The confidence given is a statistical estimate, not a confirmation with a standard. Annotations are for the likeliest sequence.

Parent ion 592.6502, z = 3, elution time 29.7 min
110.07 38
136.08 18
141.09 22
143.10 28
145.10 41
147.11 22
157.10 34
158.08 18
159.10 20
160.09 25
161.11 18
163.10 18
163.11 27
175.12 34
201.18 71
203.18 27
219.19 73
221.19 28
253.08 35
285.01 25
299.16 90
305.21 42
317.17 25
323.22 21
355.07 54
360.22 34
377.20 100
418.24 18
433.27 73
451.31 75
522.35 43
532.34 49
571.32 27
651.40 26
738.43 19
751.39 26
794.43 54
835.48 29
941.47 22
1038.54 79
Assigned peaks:
y1 +K(itraq8)	451.31
y2 +A	522.35
y3 +E	651.40
y4 +S	738.43
y5 +P	835.48
y5++	418.24
b1 +(itraq8)-Q	433.27
b2 +V	532.34
b4 +FD	794.43
b5 +M(ox)	941.47
parent-CH4SO+++	571.32
ID: (itraq8)-QVFDM(ox)PSEAK(itraq8)
Confidence in the match: 0.99
Molecular formula: C64[13C]14H126N18[15N]2O24S
Calculated mass: 1774.9385 Da
Precursor error: -5.5 ppm
Matched intensity: 29%
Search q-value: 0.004
Residues the ladder does not order: F3-D4

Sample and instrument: This sample is of Penaeus vannamei origin. Digested with trypsin. Source instrument: Q Exactive HF.